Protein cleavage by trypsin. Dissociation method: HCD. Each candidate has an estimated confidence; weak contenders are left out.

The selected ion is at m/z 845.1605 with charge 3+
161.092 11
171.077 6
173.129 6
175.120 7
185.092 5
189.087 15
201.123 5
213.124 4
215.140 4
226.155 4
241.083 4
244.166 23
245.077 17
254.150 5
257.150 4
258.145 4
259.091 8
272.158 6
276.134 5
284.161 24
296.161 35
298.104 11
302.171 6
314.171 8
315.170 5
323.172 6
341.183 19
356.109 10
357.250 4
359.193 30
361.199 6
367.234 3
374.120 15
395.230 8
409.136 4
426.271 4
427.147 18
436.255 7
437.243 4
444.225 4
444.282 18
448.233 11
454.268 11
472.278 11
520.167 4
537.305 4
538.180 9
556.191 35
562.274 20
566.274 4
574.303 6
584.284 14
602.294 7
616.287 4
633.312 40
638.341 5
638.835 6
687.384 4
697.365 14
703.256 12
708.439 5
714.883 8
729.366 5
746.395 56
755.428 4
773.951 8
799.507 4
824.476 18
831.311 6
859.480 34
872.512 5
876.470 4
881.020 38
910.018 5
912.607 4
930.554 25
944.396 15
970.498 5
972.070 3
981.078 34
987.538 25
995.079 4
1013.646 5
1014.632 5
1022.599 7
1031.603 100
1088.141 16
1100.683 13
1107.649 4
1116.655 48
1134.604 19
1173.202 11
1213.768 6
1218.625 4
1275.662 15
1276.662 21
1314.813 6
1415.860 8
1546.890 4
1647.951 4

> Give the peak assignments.
a2 = 161.092 | b2-H2O = 171.077 | SL-CO internal = 173.129 | b2 = 189.087 | SL internal = 201.123 | IT internal = 215.140 | y2-H2O = 226.155 | y2 = 244.166 | SLG internal = 258.145 | b3-H2O = 284.161 | b3 = 302.171 | b4-H2O = 341.183 | y3 = 357.250 | b4 = 359.193 | y4-H2O = 426.271 | y4 = 444.282 | b5-H2O = 454.268 | b5 = 472.278 | y13²⁺ = 708.439 | b8-H2O = 755.428 | y14²⁺ = 773.951 | y7 = 799.507 | y15²⁺ = 824.476 | y16-NH3²⁺ = 872.512 | y16²⁺ = 881.020 | y8 = 912.607 | y17²⁺ = 930.554 | y18-H2O²⁺ = 972.070 | y18²⁺ = 981.078 | y9 = 1013.646 | y19-H2O²⁺ = 1022.599 | y19²⁺ = 1031.603 | y20²⁺ = 1088.141 | y10 = 1100.683 | y21-H2O²⁺ = 1107.649 | y21²⁺ = 1116.655 | y22²⁺ = 1173.202 | y11 = 1213.768 | y12 = 1314.813 | y13 = 1415.860 | y14 = 1546.890 | y15 = 1647.951

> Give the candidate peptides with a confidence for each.
TSLGITTVLTMTTLSTIARKSLPK (0.99)

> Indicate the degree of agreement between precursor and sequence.
Computed m/z 845.1593, giving +1.4 ppm error.